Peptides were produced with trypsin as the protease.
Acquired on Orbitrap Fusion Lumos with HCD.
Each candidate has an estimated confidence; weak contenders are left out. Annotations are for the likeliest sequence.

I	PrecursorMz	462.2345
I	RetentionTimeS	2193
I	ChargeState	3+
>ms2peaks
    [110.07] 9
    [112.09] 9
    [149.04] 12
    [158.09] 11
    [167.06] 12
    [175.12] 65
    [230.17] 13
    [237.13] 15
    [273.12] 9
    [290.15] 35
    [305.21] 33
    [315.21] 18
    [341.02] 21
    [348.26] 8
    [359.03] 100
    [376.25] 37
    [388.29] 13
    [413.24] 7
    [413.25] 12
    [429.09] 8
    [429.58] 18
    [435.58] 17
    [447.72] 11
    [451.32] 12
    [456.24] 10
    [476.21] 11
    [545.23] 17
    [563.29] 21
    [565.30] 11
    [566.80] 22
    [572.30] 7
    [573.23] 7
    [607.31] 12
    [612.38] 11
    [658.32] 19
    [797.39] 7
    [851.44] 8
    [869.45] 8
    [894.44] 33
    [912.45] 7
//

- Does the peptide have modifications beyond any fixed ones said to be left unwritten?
  Yes, this peptide carries a TMTpro tag on the N-terminus and phosphorylation on S5.

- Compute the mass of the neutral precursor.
  1383.682 Da, i.e. (m/z − 1.00728) × 3.

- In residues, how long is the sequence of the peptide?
  It contains 9 residues.

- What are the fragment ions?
  175.12 y1 | 290.15 y2 | 476.21 y4 | 376.25 b1 | 315.21 b3^2 | 158.09 y1-NH3 | 273.12 y2-NH3 | 545.23 y5-H3PO4 | 658.32 y6-H3PO4 | 612.38 b3-NH3 | 348.26 a1 | 429.58 prec-H3PO4^3 | 112.09 Imm-R-NH3 | 305.21 cleaved tag

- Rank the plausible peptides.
  [+304.2071]-APRIS[+79.9663]GEDR (confidence 0.99)

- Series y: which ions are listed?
  y1, y2 and y4.

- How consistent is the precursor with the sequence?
  Computed m/z 462.2350, giving -1.1 ppm error.

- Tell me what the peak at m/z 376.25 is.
  m/z 376.25 is due to b1, that is, the first residue (A), charge 1+.

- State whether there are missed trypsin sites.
  Missed after R3; count 1.